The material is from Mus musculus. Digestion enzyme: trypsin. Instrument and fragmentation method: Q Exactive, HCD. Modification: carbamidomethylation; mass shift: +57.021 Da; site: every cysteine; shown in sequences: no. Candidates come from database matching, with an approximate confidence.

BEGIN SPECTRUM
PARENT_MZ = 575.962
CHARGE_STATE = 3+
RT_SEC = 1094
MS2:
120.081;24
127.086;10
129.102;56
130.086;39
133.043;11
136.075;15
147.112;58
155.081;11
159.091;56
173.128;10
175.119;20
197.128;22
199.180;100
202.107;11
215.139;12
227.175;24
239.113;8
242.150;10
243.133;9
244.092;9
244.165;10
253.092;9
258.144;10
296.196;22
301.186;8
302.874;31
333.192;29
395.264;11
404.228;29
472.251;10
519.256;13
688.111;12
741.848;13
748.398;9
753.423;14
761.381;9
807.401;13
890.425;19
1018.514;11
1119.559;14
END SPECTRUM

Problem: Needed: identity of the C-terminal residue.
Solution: Lysine, i.e. K.

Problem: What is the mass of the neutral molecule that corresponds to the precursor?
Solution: Result 1724.864 Da; calc: (m/z − 1.00728) × 3.

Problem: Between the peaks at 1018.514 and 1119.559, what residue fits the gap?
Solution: The residue matching the gap of 101.045 is threonine (T), residue mass 101.048.

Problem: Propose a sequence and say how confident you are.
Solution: LLQDHTKEELDAWK
Chance of being right: 99%

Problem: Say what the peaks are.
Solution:
129.102 y1-H2O
130.086 y1-NH3
147.112 y1
159.091 imm(W)
199.180 a2
215.139 internal EL-CO
227.175 b2
239.113 internal HT
242.150 internal LQ
243.133 internal EL
244.092 internal QD
253.092 internal DH
258.144 internal KE
333.192 y2
404.228 y3
519.256 y4
741.848 y12-NH3++
761.381 y6
890.425 y7
1018.514 y8
1119.559 y9

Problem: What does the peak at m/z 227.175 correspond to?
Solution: Identity of m/z 227.175: b2 - the first 2 residues (LL), charge 1+.

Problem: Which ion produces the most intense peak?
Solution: Ion a2 is the peak at m/z 199.180: the first 2 residues (LL), charge 1+, minus CO.

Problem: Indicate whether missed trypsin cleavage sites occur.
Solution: Uncut after K7; total 1.

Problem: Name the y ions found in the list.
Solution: y1, y2, y3, y4, y6, y7, y8 and y9.